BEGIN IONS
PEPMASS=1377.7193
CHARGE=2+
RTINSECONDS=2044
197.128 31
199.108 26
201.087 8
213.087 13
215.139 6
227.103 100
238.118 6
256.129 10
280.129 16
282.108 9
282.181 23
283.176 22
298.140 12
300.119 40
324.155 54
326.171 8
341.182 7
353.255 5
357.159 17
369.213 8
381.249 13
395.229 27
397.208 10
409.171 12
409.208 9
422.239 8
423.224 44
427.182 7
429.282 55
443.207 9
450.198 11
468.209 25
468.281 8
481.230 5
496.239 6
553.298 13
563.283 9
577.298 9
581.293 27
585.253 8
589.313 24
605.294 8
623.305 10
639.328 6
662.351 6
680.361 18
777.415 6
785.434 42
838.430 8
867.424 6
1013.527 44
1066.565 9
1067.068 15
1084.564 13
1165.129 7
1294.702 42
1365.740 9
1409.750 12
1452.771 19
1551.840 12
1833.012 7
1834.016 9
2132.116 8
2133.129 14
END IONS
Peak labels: y(4) (429.28); y(5) (589.31); y(7) (785.43); y(9) (1013.53); y(10) (1084.56); y(12) (1294.70); y(13) (1365.74); y(14) (1452.77); y(15) (1551.84); y(18) (1833.01); y(21) (2132.12); y(21)(2+) (1066.57); b(2) (201.09); b(3) (298.14); b(4) (427.18); b(6) (623.31); b(3)-H2O (280.13); b(4)-H2O (409.17); b(6)-H2O (605.29); internal SPA-H2O (238.12); internal SPA (256.13); internal PDS-H2O (282.11); internal PAI (282.18); internal PGK (283.18); internal PDS (300.12); internal PEP (324.16); internal EPV (326.17); internal PVC[+57.0215] (357.16); internal SPAI (369.21); internal PAIV (381.25); internal PVPD (409.21); internal PEPV (423.22); internal C[+57.0215]PGK (443.21); internal PDSPA (468.21); internal PAIVS (468.28); internal PVPDS (496.24); internal PDSPAI (581.29); internal PMPVC[+57.0215] (585.25); internal PVC[+57.0215]PGK (639.33); y(21)(2+) 13C (1067.07); y(18) 13C (1834.02); y(21) 13C (2133.13)
Best hit: EAPEPVPDSPAIVSAPLAPMPVC[+57.0215]PGKK, firm
Modifications: carbamidomethylation on C23 | Elemental formula: C123H200N30O37S2 | Share of listed intensity explained: 69% | Backbone bonds with an ion: 14 of 26 | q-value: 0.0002 | Residues the ladder does not order: E1-A2, P5-V6, P7-S9, P10-I12, P16-L17, P19-M20, P21-V22, P24-K27

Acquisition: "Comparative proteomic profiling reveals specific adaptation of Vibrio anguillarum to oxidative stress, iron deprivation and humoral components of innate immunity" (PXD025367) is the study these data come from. The study examines how the fish pathogen Vibrio anguillarum adapts its proteome to conditions mimicking vibriosis: growth phase, oxidative stress, iron limitation and exposure to salmon serum (complement). Cell pellets and secretomes were profiled by label-free proteomics. Recorded for this sample: organism: Vibrio anguillarum. The digestion used trypsin. Instrument and fragmentation method: Q Exactive, HCD.